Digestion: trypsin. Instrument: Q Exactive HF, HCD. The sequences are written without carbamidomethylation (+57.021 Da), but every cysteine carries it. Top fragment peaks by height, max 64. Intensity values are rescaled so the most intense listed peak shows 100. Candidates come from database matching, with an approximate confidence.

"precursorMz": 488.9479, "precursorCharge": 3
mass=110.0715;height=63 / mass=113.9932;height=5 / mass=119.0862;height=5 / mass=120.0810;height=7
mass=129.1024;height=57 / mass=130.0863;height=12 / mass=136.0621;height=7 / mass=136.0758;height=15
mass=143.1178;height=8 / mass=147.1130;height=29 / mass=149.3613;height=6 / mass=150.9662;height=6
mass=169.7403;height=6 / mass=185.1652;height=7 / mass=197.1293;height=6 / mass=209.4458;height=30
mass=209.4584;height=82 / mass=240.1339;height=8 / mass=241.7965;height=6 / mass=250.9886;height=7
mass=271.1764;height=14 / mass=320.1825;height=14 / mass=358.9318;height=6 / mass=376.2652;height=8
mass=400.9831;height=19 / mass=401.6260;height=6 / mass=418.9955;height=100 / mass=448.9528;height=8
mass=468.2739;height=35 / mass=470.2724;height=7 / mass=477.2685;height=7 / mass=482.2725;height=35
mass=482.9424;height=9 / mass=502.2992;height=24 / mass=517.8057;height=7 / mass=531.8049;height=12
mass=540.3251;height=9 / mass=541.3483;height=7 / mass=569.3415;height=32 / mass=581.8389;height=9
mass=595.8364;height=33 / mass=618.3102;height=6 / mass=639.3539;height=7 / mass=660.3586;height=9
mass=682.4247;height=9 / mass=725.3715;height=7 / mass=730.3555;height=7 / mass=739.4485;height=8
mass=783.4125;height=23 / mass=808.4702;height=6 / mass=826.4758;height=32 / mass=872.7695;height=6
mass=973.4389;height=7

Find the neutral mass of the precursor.
Multiplying (m/z − 1.00728) by 3 gives a neutral mass of 1463.822 Da.

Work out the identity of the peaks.
ion	m/z
y1	147.1130
y4	502.2992
y5	639.3539
y5 2+	320.1825
y7	783.4125
b4	470.2724
b5	569.3415
b6	682.4247
b7	739.4485
b8	826.4758
b9 2+	482.2725
b10 2+	531.8049
b11 2+	595.8364
y1-H2O	129.1024
y1-NH3	130.0863
b8-H2O	808.4702
a5	541.3483
precursor-H2O 3+	482.9424
immonium H	110.0715

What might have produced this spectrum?
ALREVLGSHVQQK, very high, 99%

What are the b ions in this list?
b4, b5, b6, b7, b8, b9, b10 and b11.

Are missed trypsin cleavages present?
1 missed: after R3.